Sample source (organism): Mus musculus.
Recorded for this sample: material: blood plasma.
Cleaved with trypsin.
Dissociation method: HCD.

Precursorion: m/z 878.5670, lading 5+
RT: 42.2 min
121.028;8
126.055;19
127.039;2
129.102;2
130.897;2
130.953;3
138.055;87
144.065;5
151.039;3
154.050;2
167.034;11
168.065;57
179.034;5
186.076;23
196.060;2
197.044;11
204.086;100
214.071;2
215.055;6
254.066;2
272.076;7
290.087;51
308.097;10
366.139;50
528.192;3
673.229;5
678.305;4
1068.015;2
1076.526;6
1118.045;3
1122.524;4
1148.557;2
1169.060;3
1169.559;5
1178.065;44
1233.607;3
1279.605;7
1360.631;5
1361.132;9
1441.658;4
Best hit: not identified